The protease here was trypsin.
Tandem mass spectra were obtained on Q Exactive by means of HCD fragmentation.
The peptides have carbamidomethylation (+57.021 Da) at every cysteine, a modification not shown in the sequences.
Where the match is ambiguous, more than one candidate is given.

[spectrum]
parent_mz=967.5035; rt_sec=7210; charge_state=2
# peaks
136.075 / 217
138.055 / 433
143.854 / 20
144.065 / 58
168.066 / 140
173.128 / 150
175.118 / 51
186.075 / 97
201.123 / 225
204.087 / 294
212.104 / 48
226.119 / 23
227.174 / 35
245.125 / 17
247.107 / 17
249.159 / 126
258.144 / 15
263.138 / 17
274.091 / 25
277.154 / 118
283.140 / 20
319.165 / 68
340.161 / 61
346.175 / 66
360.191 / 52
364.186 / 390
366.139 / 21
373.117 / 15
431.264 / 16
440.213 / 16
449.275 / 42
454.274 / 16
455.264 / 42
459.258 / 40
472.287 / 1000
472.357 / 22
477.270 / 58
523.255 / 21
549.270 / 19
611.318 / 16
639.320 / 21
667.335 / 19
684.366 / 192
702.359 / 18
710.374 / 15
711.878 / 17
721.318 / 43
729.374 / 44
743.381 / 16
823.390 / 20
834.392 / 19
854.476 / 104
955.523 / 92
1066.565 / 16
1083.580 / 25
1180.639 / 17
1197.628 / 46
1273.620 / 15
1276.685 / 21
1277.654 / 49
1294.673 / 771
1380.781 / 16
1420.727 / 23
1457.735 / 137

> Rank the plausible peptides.
TVYLYPNQTGLPDPLSR (99%)

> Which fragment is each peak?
{"immonium Y": 136.075, "a2": 173.128, "y1": 175.118, "b2": 201.123, "internal PN": 212.104, "y2-NH3": 245.125, "internal YL-CO": 249.159, "internal VY": 263.138, "internal YL": 277.154, "internal PNQ": 340.161, "b3-H2O": 346.175, "b3": 364.186, "a4": 449.275, "y4-H2O": 454.274, "y4-NH3": 455.264, "b4-H2O": 459.258, "y4": 472.287, "b4": 477.270, "internal PNQTGL": 611.318, "y6-NH3": 667.335, "y6": 684.366, "y13++": 729.374, "y8": 854.476, "y9": 955.523, "y10": 1083.580, "y11": 1197.628, "y12-NH3": 1277.654, "y12": 1294.673, "y13": 1457.735}

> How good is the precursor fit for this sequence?
The calculated value is m/z 967.5045, and the resulting error is -1.1 ppm.